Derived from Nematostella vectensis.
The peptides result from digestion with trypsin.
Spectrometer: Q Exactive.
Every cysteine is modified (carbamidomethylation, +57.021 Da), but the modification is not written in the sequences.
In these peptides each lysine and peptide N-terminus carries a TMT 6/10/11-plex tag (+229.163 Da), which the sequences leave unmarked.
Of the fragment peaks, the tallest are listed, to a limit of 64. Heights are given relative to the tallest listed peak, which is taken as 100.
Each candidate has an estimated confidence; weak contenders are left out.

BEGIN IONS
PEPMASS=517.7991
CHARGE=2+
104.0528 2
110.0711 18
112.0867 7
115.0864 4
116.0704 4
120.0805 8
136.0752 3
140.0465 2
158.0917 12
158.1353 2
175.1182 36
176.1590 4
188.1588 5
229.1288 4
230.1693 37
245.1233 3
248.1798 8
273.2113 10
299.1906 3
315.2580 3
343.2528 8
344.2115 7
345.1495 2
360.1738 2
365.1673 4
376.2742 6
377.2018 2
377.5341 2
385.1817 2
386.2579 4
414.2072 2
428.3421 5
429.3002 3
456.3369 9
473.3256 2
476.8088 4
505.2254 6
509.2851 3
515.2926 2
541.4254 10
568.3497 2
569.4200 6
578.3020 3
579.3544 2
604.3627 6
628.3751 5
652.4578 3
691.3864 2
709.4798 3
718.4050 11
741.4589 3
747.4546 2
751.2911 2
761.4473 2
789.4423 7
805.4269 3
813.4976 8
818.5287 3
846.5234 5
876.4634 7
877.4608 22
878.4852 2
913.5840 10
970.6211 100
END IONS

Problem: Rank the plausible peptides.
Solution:
- NIFNAAR, almost certain, 99%

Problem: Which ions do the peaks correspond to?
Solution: {"230.1693": "whole tag", "175.1182": "y1", "158.0917": "y1-17", "718.4050": "b4", "120.0805": "immonium F", "112.0867": "immonium R-17", "344.2115": "b1", "789.4423": "b5", "604.3627": "b3", "229.1288": "y2-17", "578.3020": "y5", "429.3002": "a2", "509.2851": "precursor-17^2", "691.3864": "y6", "761.4473": "a5", "414.2072": "y4-17"}

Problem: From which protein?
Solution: GB1/RHD3-type G domain-containing protein (NEMVEDRAFT_v1g99345, A7RZT7), residues 413 to 419.

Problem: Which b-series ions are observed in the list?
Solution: b1, b3, b4 and b5.